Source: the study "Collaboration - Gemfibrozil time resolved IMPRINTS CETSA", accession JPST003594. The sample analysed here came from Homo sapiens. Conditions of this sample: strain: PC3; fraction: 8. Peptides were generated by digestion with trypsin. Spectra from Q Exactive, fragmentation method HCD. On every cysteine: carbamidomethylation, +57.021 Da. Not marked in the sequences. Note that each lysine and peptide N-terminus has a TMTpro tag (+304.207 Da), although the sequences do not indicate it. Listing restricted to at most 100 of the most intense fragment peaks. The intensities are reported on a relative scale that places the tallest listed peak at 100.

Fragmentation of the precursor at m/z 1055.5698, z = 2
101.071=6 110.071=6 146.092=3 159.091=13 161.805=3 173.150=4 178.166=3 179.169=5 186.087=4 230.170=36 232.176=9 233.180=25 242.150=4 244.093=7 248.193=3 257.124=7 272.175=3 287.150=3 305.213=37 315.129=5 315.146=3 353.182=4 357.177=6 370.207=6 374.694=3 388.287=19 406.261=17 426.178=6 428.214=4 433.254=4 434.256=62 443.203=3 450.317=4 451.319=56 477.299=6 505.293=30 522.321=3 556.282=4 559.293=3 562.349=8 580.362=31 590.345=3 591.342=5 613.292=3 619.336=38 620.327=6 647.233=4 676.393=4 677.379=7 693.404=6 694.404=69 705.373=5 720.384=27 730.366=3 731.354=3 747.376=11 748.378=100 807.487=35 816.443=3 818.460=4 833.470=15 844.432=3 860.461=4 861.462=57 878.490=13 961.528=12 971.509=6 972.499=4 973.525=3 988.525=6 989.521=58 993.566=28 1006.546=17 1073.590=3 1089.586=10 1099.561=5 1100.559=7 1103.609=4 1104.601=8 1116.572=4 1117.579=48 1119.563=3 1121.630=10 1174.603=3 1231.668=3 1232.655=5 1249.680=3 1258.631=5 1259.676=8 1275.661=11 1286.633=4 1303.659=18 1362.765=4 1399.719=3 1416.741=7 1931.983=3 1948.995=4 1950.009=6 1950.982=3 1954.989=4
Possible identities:
1) EANELQQWINEK [99%]
Molecular formula: C81[13C]14H150N20[15N]4O29 | Mass error: -4.8 ppm | Share of listed intensity explained: 77% | Cleavages seen: 11 of 11 | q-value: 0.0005 | Neutral mass: 2109.125 Da
Peak identities: 451.32 (y1); 580.36 (y2); 694.40 (y3); 807.49 (y4); 993.57 (y5); 1121.63 (y6); 1249.68 (y7); 1362.77 (y8); 434.26 (b1); 505.29 (b2); 619.34 (b3); 748.38 (b4); 861.46 (b5); 989.52 (b6); 1117.58 (b7); 1303.66 (b8); 1416.74 (b9); 562.35 (y2-H2O); 676.39 (y3-H2O); 677.38 (y3-NH3); 1103.61 (y6-H2O); 1104.60 (y6-NH3); 1231.67 (y7-H2O); 1232.66 (y7-NH3); 730.37 (b4-H2O); 731.35 (b4-NH3); 844.43 (b5-NH3); 971.51 (b6-H2O); 972.50 (b6-NH3); 1099.56 (b7-H2O); 1100.56 (b7-NH3); 1286.63 (b8-NH3); 1399.72 (b9-NH3); 406.26 (a1); 477.30 (a2); 591.34 (a3); 720.38 (a4); 833.47 (a5); 961.53 (a6); 1089.59 (a7); 1275.66 (a8); 186.09 (internal AN); 242.15 (internal LQ); 244.09 (internal NE); 257.12 (internal QQ); 287.15 (internal QW-CO); 315.13 (internal ANE); 315.15 (internal QW); 357.18 (internal NEL); 370.21 (internal LQQ); 428.21 (internal ANEL); 443.20 (internal QQW); 101.07 (imm(Q)); 159.09 (imm(W)); 305.21 (cleaved tag)